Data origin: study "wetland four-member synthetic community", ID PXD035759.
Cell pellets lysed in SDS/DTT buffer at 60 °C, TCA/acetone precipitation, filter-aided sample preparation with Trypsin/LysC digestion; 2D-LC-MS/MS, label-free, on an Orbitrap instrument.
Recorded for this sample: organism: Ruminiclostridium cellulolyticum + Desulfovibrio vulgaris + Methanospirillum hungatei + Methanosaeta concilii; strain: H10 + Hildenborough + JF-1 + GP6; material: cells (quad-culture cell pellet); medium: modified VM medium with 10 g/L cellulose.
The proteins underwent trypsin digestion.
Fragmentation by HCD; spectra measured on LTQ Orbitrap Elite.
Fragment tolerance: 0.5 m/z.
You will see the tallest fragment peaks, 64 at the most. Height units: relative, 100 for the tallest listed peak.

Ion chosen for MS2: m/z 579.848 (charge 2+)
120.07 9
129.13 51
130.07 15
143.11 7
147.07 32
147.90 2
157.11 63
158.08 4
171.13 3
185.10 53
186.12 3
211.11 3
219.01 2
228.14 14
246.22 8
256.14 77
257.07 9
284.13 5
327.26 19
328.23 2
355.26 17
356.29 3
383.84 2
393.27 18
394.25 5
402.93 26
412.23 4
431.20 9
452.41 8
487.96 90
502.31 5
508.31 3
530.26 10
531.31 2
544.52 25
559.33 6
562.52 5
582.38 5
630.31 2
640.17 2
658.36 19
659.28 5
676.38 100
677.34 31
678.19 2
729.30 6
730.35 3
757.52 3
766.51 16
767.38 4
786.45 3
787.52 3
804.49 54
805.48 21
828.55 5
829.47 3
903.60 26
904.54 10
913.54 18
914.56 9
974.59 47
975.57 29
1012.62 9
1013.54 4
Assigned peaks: 147.07 [y1] | 246.22 [y2] | 393.27 [y3] | 508.31 [y4] | 676.38 [y6] | 804.49 [y7] | 402.93 [y7++] | 903.60 [y8] | 452.41 [y8++] | 974.59 [y9] | 487.96 [y9++] | 544.52 [y10++] | 185.10 [b2] | 256.14 [b3] | 355.26 [b4] | 766.51 [b8] | 913.54 [b9] | 1012.62 [b10] | 129.13 [y1-H2O] | 658.36 [y6-H2O] | 786.45 [y7-H2O] | 562.52 [b6-H2O] | 157.11 [a2] | 327.26 [a4] | 228.14 [a3 or y2-H2O] | 120.07 [F immonium] | 356.29 [b4 iso1] | 394.25 [y3 iso1] | 677.34 [y6 iso1] | 767.38 [b8 iso1] | 805.48 [y7 iso1] | 904.54 [y8 iso1] | 914.56 [b9 iso1] | 975.57 [y9 iso1] | 1013.54 [b10 iso1]
Top hit: AIAVKPADFVK
Estimated confidence: 0.99
Chemical formula: C55H91N13O14 | Calculated monoisotopic mass: 1157.6808 Da | Share of listed intensity explained: 88% | Backbone bonds with an ion: 9 of 10 | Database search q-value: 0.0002 | Precursor neutral mass: 1157.681 Da | Order not fixed by the main ion series: P6-A7